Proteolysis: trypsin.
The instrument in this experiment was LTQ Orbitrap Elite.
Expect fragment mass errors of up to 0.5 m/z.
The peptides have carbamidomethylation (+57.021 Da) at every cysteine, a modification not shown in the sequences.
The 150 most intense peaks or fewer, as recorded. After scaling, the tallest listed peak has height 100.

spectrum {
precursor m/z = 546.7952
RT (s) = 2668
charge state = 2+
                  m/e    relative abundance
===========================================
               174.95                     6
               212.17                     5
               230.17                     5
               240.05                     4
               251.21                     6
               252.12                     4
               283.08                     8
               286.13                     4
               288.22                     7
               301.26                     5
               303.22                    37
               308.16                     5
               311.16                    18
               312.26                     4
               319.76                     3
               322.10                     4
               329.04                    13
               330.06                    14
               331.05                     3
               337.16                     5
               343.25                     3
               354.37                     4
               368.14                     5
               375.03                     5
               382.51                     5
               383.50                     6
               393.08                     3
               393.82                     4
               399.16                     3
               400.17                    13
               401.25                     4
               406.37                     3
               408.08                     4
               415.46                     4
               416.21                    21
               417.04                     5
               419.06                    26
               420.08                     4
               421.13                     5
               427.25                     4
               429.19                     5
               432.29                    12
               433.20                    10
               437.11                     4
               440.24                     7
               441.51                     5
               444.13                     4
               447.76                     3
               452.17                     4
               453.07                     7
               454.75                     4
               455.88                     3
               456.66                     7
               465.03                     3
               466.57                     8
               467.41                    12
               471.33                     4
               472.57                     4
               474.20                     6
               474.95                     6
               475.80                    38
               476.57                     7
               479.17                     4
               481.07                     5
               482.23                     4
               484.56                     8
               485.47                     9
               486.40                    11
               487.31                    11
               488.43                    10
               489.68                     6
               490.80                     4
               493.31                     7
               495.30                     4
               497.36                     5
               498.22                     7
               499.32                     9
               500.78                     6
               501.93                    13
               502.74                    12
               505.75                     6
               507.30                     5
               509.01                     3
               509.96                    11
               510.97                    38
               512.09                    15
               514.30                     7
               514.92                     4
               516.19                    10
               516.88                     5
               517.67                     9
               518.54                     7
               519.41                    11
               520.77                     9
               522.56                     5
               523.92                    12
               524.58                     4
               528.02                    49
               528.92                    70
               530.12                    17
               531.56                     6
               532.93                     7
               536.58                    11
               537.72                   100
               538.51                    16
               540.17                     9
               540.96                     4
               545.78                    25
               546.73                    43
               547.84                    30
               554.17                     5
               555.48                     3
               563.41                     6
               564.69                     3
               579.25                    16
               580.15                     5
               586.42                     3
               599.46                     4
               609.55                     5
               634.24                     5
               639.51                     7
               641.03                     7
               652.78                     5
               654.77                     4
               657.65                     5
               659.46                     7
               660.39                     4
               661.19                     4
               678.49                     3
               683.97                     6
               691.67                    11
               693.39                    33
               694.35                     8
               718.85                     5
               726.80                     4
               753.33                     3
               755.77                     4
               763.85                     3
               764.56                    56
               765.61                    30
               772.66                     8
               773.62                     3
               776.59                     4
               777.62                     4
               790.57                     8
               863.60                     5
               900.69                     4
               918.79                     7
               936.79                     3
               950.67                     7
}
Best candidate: AASVANYLGAR (99%)
Calculated monoisotopic mass: 1091.5724 Da
Precursor mass error: +3.2 ppm
Matched intensity: 29%
Bonds covered: 7 of 10
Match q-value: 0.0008
Precursor neutral mass: 1091.576 Da
Order not fixed by the main ion series: G9-R11
Annotated peaks: 303.22 = y(3)+, 311.16 = b(4)-H2O+, 329.04 = b(4)+, 400.17 = b(5)+, 401.25 = b(5)+ isotope, 416.21 = y(4)+, 417.04 = y(4)+ isotope, 432.29 = y(8)++, 475.80 = y(9)++, 514.30 = b(6)+, 537.72 = parent-H2O++, 579.25 = y(5)+, 580.15 = y(5)+ isotope, 693.39 = y(6)+, 694.35 = y(6)+ isotope, 764.56 = y(7)+, 765.61 = y(7)+ isotope